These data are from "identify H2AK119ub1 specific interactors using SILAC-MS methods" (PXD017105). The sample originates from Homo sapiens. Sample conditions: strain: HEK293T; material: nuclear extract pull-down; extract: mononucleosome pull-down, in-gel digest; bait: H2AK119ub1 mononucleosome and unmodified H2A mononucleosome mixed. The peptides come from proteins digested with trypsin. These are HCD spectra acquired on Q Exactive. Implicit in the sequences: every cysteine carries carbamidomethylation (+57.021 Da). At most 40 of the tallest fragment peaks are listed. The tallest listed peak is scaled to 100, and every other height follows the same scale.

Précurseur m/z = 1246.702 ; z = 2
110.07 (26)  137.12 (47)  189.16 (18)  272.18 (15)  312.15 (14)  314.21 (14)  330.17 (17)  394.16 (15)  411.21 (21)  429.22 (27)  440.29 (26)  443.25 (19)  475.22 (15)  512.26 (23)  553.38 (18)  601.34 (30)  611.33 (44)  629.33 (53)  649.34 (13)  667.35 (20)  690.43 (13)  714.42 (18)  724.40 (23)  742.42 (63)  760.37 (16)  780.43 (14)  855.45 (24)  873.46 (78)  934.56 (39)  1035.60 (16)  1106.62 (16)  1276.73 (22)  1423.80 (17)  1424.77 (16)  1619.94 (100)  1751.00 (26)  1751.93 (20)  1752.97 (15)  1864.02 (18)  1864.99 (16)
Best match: K[Label:13C(6)15N(2)]YETVIMPVFGIATPFHIATIK[Label:13C(6)15N(2)]
Assignment confidence: firm, 99%
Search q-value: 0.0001
Protein match: FACT complex subunit SPT16 (SUPT16H, Q9Y5B9)
Position in protein: 534-555
Measured neutral mass: 2491.389 Da
Assignments:
immonium H	110.07
y1-H2O	137.12
a2	272.18
int(ETV-H2O)	312.15
int(TVI)	314.21
int(ETV)	330.17
int(YET)	394.16
b3-H2O	411.21
b3	429.22
y4	440.29
int(ETVI)	443.25
b4-H2O	512.26
y5	553.38
a5	601.34
b5-H2O	611.33
b5	629.33
int(PFHIAT)	667.35
y6	690.43
a6	714.42
b6-H2O	724.40
b6	742.42
b7-H2O	855.45
b7	873.46
y8	934.56
y9	1035.60
y10	1106.62
y12	1276.73
y13	1423.80
y15	1619.94
y16	1751.00